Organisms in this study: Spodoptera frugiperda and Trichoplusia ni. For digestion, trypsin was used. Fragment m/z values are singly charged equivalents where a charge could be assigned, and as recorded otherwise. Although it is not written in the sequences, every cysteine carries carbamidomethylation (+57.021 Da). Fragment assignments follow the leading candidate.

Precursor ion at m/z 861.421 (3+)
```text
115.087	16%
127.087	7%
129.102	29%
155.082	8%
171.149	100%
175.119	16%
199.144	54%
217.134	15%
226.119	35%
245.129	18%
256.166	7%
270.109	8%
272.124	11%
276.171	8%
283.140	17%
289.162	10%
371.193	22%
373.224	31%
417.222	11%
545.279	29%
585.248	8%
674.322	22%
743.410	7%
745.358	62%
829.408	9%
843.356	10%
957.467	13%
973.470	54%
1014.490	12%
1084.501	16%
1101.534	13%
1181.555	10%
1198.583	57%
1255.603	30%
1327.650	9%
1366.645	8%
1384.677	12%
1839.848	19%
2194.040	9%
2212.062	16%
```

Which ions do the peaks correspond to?
127.09: GP-CO internal; 155.08: GP internal; 171.15: a2; 175.12: y1; 199.14: b2; 217.13: PF-CO internal; 226.12: PQ internal; 245.13: PF internal; 256.17: b3; 270.11: GDP internal; 272.12: VGD internal; 276.17: FK internal; 283.14: QGP internal; 289.16: y2; 371.19: b4; 373.22: PFK internal; 417.22: y3; 545.28: y4; 585.25: PETEQ internal; 674.32: y5; 743.41: b7; 745.36: y6; 843.36: y7-NH3; 973.47: y8; 1084.50: y9-NH3; 1101.53: y9; 1181.56: y10-NH3; 1198.58: y10; 1255.60: y11; 1327.65: b12; 1384.68: b13; 1839.85: y16; 2194.04: y19-H2O; 2212.06: y19

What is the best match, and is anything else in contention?
VVGDPFKPETEQGPQIDAEQQNR (0.99)

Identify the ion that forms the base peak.
That peak, m/z 171.149, is a2: the first 2 residues (VV), charge 1+, minus CO.